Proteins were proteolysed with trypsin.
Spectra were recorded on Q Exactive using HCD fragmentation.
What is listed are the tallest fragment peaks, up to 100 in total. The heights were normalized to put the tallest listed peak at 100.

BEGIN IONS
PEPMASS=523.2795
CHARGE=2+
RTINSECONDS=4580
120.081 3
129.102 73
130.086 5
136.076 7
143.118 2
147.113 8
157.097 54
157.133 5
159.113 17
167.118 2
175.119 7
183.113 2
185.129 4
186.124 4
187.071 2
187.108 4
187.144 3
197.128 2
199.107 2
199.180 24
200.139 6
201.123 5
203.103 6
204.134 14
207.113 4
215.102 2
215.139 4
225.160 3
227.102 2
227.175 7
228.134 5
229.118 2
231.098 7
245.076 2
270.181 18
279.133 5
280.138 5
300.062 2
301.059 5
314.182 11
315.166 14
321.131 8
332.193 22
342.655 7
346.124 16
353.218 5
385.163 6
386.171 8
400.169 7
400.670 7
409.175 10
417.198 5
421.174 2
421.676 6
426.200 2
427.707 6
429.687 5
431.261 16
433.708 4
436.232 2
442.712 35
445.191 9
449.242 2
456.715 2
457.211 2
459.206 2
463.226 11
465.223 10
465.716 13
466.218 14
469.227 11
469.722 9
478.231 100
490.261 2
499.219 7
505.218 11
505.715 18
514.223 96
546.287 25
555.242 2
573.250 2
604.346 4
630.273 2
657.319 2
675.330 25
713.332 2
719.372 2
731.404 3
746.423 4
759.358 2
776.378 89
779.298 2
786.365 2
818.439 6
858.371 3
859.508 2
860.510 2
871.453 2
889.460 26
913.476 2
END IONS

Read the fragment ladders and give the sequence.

Converting the precursor at m/z 523.2795 (2+) to neutral mass gives 1044.544 Da.

y series from the C-terminal end, starting value H2O + H+ (19.018):
y1 147.113: +128.095 = K
y2 204.134: +57.021 = G
y3 332.193: +128.059 = Q
y4 431.261: +99.068 = V
y5 546.287: +115.026 = D
y6 675.330: +129.043 = E
y7 776.378: +101.048 = T
y8 889.460: +113.082 = L/I
Gap from the last y ion to MH+: 156.09 = a gap that may be R, or G + V (this step gives no order)

b series, read from the N-terminus, beginning at a proton (1.007):
b? 157.097: +156.090 = a gap that may be R, or G + V (this step gives no order)
b? 270.181: +113.084 = L/I

Combined: [156.090]LTEDVQGK. These steps give only the mass of each gap. Mass does not tell L from I, so L stands for either.

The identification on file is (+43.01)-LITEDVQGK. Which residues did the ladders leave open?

- (+43.01)-L: calculated 156.090, observed 156.090
Peptide mass: 1044.545 Da (calculated).

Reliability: 0.90
Fragment annotation: [(129.102, "a1"), (130.086, "y1-NH3"), (147.113, "y1"), (157.097, "b1"), (186.124, "y2-H2O"), (187.108, "y2-NH3"), (204.134, "y2"), (270.181, "b2"), (314.182, "y3-H2O"), (315.166, "y3-NH3"), (332.193, "y3"), (346.124, "int(TED)"), (353.218, "b3-H2O"), (431.261, "y4"), (436.232, "y8-H2O++"), (445.191, "int(TEDV)"), (459.206, "int(ITED)"), (546.287, "y5"), (657.319, "y6-H2O"), (675.330, "y6"), (759.358, "y7-NH3"), (776.378, "y7"), (871.453, "y8-H2O"), (889.460, "y8")]